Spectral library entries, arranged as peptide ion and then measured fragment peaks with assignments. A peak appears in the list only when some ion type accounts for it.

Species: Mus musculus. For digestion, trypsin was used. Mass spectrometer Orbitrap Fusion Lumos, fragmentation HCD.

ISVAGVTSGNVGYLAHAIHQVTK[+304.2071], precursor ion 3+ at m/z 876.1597
136.08	28	Imm-Y
173.13	23	a2
183.11	27	b2-H2O
201.12	69	b2
228.13	34	internal-VAG
240.13	19	internal-SVA-H2O
258.15	24	internal-SVA
282.18	76	b3-H2O
300.19	23	b3
305.21	31	tag ion
311.17	30	internal-QVT-H2O
315.17	34	internal-SVAG
329.18	18	internal-QVT
451.32	66	y1
552.37	89	y2
619.37	42	y8++
651.44	75	y3
654.89	22	y9++
779.50	46	y4
821.48	44	y12++
916.56	100	y5
956.54	43	y15++
1000.05	28	y16++
1029.63	42	y6
1050.58	50	y17++
1051.08	73	y17++ isotope
1100.68	40	y7
1237.74	19	y8
1238.74	25	y8 isotope
Conf.: secure